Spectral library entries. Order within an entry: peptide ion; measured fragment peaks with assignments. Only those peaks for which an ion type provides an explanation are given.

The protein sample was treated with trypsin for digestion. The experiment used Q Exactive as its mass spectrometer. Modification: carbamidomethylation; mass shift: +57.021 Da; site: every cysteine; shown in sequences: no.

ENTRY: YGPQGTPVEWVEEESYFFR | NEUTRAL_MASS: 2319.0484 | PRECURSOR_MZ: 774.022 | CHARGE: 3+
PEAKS
mz[175.12]=37 y1
mz[322.19]=17 y2
mz[326.17]=8 int(PVE)
mz[446.21]=4 b4
mz[469.26]=32 y3
mz[586.26]=16 b6-18
mz[604.28]=22 b6
mz[632.32]=24 y4
mz[719.35]=50 y5
mz[782.39]=8 b8-18
mz[800.40]=8 b8
mz[848.40]=41 y6
mz[911.43]=27 b9-18
mz[929.43]=36 b9
mz[977.44]=48 y7
mz[1088.48]=15 y8-18
mz[1106.48]=100 y8
mz[1115.52]=21 b10
mz[1205.56]=29 y9
$$$$
Estimated probability: 99%